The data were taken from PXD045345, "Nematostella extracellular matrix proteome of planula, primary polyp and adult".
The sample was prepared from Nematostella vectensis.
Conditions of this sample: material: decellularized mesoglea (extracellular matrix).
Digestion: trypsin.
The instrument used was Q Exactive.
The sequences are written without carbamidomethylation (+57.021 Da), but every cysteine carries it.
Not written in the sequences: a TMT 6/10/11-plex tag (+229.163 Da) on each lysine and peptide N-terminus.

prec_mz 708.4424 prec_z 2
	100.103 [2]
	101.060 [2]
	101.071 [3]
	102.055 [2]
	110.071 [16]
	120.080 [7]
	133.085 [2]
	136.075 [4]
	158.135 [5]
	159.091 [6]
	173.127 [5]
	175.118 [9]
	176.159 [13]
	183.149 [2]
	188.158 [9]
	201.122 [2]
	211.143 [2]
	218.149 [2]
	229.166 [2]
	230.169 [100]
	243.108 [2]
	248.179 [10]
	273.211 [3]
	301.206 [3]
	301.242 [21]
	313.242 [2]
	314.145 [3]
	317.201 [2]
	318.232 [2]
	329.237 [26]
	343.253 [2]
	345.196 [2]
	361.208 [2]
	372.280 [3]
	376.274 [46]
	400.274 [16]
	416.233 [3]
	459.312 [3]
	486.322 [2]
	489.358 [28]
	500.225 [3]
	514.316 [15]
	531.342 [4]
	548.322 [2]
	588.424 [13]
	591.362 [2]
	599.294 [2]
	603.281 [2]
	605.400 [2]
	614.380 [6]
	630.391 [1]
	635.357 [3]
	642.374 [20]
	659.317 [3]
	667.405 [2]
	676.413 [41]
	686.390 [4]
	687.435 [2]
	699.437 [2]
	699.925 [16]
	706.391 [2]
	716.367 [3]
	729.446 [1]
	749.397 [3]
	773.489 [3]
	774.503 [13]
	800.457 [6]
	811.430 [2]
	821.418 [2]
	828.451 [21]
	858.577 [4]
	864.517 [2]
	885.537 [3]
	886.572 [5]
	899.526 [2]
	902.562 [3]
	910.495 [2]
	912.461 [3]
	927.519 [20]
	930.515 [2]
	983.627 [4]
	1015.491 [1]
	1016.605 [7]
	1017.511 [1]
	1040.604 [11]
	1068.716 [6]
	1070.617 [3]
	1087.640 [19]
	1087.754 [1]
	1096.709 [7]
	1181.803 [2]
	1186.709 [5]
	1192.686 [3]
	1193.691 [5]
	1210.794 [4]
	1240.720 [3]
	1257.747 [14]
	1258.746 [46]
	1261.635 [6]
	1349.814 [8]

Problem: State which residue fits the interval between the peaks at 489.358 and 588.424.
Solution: Here the gap is 99.066, a match for valine (V) with its residue mass of 99.068.

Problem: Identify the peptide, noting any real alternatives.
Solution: VANQWVIK
How sure: high, 99%

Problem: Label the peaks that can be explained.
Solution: cleaved tag 230.17 | y1 376.27 | y2 489.36 | b1 329.24 | b5 828.45 | a1 301.24 | b6 927.52 | b4 642.37 | y7 1087.64 | precursor-NH3 2+ 699.93 | b2 400.27 | b3 514.32 | y4 774.50 | y3 588.42 | b7 1040.60 | y6 1016.61 | a5 800.46 | a4 614.38 | Imm-W 159.09 | a2 372.28 | y5 902.56 | internal ANQW 500.23 | Imm-Q 101.07 | y7-NH3 1070.62 | y5-NH3 885.54 | internal ANQ 314.15 | a6 899.53 | b6-NH3 910.50 | internal NQ 243.11 | a3 486.32 | precursor-H2O 2+ 699.44 | b5-NH3 811.43

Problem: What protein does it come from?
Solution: Uncharacterized protein (NEMVEDRAFT_v1g53549, A7S1E7), residues 109 to 116.

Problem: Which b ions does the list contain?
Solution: b1, b2, b3, b4, b5, b6 and b7.

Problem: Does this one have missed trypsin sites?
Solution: No.